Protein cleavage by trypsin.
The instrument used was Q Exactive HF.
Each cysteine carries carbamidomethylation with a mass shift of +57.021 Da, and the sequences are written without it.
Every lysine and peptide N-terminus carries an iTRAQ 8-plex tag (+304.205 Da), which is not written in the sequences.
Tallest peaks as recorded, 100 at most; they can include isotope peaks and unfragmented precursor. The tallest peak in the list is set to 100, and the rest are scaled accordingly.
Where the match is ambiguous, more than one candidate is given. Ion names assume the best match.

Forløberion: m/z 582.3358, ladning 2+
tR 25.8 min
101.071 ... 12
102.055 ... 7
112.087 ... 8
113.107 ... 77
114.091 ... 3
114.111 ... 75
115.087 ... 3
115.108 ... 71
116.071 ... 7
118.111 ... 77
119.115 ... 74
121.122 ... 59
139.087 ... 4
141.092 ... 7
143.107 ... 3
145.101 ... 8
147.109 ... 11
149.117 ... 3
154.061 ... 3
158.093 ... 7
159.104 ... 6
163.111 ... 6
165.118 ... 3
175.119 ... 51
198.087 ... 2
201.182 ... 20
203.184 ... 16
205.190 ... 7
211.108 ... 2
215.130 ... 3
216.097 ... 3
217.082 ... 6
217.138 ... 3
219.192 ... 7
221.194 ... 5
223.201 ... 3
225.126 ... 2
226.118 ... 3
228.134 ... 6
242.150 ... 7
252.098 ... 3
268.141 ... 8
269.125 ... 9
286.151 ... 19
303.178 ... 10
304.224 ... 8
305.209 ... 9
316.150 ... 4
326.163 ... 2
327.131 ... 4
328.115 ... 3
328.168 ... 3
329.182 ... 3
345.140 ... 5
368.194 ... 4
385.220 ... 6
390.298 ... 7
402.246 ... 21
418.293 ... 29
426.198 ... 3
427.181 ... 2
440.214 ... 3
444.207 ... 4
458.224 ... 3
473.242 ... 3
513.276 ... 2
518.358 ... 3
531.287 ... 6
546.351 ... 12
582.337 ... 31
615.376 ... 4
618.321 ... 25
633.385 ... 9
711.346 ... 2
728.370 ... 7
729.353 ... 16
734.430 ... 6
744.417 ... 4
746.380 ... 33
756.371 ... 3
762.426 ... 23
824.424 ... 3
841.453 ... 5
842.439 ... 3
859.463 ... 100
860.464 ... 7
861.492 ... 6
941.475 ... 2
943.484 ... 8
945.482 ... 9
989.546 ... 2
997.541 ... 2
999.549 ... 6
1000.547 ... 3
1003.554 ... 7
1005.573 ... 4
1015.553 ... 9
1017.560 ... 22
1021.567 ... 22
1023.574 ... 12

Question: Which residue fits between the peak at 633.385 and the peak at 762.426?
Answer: The observed gap, 129.041, agrees with the residue mass of glutamate (E), 129.043.

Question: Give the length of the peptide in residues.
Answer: 7 residues long.

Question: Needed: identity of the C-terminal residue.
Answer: Arginine, i.e. R.

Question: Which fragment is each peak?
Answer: {"175.119": "y1 +R", "303.178": "y2 +Q", "402.246": "y3 +V", "531.287": "y4 +E", "618.321": "y5 +S", "746.380": "y6 +Q", "418.293": "b1 +L", "546.351": "b2 +Q", "633.385": "b3 +S", "762.426": "b4 +E", "861.492": "b5 +V", "989.546": "b6 +Q", "158.093": "y1-NH3", "286.151": "y2-NH3", "385.220": "y3-NH3", "513.276": "y4-H2O", "728.370": "y6-H2O", "729.353": "y6-NH3", "615.376": "b3-H2O", "744.417": "b4-H2O", "390.298": "a1", "518.358": "a2", "734.430": "a4", "582.337": "parent^2", "316.150": "int(SEV)", "327.131": "int(QSE-H2O)", "345.140": "int(QSE)", "444.207": "int(QSEV)", "101.071": "Imm-Q", "102.055": "Imm-E", "112.087": "Imm-R-NH3", "113.107": "reporter ion", "114.111": "reporter ion", "115.108": "reporter ion", "118.111": "reporter ion", "119.115": "reporter ion", "121.122": "reporter ion"}

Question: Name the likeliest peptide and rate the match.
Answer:
  LQSEVQR | 99%

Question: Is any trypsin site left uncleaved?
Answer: It has none.

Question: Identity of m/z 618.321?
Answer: It is y5 at m/z 618.321: the last 5 residues (SEVQR), charge 1+.